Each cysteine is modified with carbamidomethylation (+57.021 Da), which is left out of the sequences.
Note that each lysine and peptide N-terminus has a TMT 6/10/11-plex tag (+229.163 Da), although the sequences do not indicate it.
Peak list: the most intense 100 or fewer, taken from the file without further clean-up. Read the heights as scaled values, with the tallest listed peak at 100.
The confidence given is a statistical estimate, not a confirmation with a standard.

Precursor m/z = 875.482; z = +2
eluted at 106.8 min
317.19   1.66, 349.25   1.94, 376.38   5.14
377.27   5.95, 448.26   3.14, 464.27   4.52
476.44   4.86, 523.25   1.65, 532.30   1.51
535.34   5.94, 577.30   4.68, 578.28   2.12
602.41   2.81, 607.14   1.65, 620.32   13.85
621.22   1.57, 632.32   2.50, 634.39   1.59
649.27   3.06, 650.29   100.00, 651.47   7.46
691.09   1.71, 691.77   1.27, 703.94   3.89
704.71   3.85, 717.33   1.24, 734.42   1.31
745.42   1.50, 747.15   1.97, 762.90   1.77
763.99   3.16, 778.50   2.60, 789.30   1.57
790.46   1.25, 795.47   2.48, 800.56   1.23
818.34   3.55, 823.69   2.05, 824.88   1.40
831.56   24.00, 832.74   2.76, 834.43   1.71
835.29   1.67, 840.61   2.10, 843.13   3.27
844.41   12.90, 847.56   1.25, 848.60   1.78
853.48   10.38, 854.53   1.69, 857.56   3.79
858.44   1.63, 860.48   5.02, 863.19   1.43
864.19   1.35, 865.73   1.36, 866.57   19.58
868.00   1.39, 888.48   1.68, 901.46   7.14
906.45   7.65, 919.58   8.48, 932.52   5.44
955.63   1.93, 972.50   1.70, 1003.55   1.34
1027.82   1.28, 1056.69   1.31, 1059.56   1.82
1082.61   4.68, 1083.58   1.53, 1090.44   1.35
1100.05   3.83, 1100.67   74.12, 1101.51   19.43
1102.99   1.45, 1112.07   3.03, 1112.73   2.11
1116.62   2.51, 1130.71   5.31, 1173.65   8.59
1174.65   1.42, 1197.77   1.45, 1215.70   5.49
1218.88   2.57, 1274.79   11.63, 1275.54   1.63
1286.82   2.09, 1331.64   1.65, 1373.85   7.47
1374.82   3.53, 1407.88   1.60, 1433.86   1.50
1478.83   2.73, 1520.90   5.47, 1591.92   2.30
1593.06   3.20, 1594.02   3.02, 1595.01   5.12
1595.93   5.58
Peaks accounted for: 844.41 = y7 | 1116.62 = y10 | 1173.65 = y11 | 1274.79 = y12 | 1373.85 = y13 | 377.27 = b1 | 476.44 = b2 | 577.30 = b3 | 778.50 = b6 | 906.45 = b7 | 1478.83 = b12 | 448.26 = a2 | 866.57 = prec-H2O++ | 578.28 = b3 13C | 1174.65 = y11 13C | 1374.82 = y13 13C
Rank 1: FVTGGSQPSQLFPR
Chance of being right: 99%
Elemental formula: C77[13C]4H125N20[15N]O22
Theoretical neutral mass: 1748.9413 Da
Matched intensity: 18%
Bond coverage: 7 of 13

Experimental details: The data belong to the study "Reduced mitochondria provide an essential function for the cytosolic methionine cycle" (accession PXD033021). The sample comes from Paratrimastix pyriformis. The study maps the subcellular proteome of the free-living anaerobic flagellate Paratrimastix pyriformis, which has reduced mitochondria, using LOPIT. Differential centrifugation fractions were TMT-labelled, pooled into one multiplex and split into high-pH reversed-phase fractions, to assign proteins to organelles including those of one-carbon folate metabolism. Experimental condition: material: cells; tmt channels: differential centrifugation subcellular fractions (LOPIT). Digestion: trypsin. Spectra were recorded on Orbitrap Fusion using CID fragmentation. MS2 resolution: low (0.5 m/z tolerance).